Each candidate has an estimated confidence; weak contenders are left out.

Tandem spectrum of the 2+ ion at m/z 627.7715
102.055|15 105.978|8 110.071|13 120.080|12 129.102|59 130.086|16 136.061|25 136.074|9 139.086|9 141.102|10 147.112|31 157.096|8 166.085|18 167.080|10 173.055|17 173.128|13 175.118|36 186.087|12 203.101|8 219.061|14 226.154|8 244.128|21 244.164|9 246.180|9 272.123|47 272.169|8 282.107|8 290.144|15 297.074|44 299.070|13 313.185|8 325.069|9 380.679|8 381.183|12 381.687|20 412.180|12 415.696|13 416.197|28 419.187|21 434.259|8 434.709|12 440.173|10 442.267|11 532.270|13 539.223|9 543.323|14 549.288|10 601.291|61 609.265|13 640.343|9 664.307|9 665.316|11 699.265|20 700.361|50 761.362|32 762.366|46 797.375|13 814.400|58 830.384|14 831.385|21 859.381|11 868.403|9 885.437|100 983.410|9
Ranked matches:
1. DGVANVS[+79.9663]IEDR (secure)
Modifications: phosphorylation on S7
Precursor error: -0.4 ppm
Matched intensity: 40%
Cleavages seen: 7 of 10
Observed mass: 1253.528 Da
Residues the ladder does not order: D1-G2, A4-V6
Labelled peaks:
102.055 → imm. E
173.055 → b2
175.118 → y1
244.128 → a3
272.123 → b3
290.144 → y2
419.187 → y3
440.173 → b5-NH3
532.270 → y4
601.291 → y5-H3PO4
699.265 → y5
700.361 → y6-H3PO4
814.400 → y7-H3PO4
885.437 → y8-H3PO4
983.410 → y8

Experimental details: Organisms in this study: Macaca mulatta and Rattus norvegicus. The protease here was trypsin. Mass spectrometer used: Q Exactive.